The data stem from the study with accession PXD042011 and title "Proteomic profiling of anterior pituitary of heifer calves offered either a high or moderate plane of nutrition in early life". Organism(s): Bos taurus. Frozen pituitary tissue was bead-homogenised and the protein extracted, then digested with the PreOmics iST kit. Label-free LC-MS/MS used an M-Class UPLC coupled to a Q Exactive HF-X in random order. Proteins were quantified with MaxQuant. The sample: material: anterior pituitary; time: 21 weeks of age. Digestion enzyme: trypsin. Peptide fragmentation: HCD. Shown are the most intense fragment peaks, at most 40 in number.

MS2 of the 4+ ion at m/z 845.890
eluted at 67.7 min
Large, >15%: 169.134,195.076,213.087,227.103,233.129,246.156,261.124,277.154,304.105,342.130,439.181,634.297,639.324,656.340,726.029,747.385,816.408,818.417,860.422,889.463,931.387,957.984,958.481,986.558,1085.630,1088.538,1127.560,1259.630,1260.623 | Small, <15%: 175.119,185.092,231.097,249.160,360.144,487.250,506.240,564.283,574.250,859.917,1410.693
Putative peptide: AGDRESEWLEEQQGRPFC(+57.02)STQAALQAMER
Probability: 90%
Elemental formula: C140H218N44O50S2; Calculated monoisotopic mass: 3379.5310 Da; Matched intensity: 14%; From protein: Nuclear mitotic apparatus protein 1 (NUMA1, A0ABI0P0E9); Location: 943-971; Organism: Bos taurus
Peak annotations: 175.12 is y1, 506.24 is y4, 634.30 is y5, 747.39 is y6, 818.42 is y7, 889.46 is y8, 931.39 is b8